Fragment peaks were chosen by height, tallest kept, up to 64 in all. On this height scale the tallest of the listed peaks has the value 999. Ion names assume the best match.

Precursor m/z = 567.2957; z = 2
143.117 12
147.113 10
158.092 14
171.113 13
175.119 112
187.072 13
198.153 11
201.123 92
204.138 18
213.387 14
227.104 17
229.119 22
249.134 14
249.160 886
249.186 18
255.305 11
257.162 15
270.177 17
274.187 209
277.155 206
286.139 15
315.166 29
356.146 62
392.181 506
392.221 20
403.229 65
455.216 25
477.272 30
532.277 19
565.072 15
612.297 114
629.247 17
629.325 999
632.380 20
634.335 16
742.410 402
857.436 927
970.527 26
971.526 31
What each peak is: y1 (175.119); y2 (274.187); y3 (403.229); y4 (532.277); y5 (629.325); y5^2 (315.166); y6 (742.410); y7 (857.436); y8 (970.527); b2 (277.155); b3 (392.181); y1-NH3 (158.092); y2-NH3 (257.162); y5-NH3 (612.297); a2 (249.160); internal-ID-CO (201.123); internal-PE (227.104); internal-ID (229.119); internal-PEE (356.146); internal-DIPE (455.216); y8 13C (971.526)
Best candidate: YIDIPEEVR
P(correct): 99%
Modified residues: none
Precursor neutral mass: 1132.577 Da

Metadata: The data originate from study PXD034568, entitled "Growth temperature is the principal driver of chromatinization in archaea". Sample conditions: organism: Methanomassiliicoccus luminyensis; strain: DSM 25720; material: cells; extract: whole cell extract; time: 10 days growth. Cleavage enzyme: trypsin. Spectra were acquired by HCD fragmentation; the instrument was Q Exactive.